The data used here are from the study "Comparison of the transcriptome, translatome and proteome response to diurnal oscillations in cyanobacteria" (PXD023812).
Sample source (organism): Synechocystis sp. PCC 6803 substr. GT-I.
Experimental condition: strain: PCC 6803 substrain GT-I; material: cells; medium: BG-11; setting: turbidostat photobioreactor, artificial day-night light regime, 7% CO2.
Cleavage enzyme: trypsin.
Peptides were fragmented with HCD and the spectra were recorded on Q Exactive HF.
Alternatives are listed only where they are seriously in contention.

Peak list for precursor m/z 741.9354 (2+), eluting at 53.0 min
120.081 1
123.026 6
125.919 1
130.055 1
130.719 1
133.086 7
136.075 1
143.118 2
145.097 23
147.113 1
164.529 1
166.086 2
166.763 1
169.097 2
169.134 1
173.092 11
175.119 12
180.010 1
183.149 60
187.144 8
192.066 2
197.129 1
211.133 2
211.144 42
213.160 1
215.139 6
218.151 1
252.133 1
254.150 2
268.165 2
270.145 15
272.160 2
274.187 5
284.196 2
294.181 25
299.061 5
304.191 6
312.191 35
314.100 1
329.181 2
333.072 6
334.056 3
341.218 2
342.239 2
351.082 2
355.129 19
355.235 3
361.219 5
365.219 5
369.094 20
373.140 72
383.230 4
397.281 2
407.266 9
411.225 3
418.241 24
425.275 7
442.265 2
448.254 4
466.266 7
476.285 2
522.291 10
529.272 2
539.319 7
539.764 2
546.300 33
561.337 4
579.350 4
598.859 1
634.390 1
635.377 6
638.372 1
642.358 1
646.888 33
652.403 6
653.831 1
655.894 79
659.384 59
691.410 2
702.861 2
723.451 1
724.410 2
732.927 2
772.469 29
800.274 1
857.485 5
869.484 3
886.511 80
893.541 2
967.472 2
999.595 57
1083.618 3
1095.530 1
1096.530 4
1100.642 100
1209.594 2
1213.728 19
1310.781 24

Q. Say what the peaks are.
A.
- y1, 175.119
- y2, 274.187
- y3, 361.219
- y4, 418.241
- y5, 546.300
- y6, 659.384
- y7, 772.469
- y8, 886.511
- y9, 999.595
- y10, 1100.642
- y11, 1213.728
- y12, 1310.781
- y12++, 655.894
- y13++, 691.410
- b2, 173.092
- b3, 270.145
- b4, 383.230
- y5-NH3, 529.272
- y6-NH3, 642.358
- y8-NH3, 869.484
- y10-NH3, 1083.618
- y11-NH3++, 598.859
- y12-H2O++, 646.888
- b3-H2O, 252.133
- b4-H2O, 365.219
- b5-H2O, 466.266
- b6-H2O, 579.350
- a2, 145.097
- a4, 355.235
- precursor-H2O++, 732.927
- internal-AP, 169.097
- internal-PL-CO, 183.149
- internal-LT-CO, 187.144
- internal-LT-H2O, 197.129
- internal-PL, 211.144
- internal-LT, 215.139
- internal-PLT-H2O, 294.181
- internal-PLT, 312.191
- internal-TLN, 329.181
- internal-LNL, 341.218
- internal-PLTL, 425.275
- internal-LTLN, 442.265
- internal-PLTLN, 539.319
- internal-PLTLNL, 652.403

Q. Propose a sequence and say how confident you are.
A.
  TAPLTLNLLQGSVR [99%]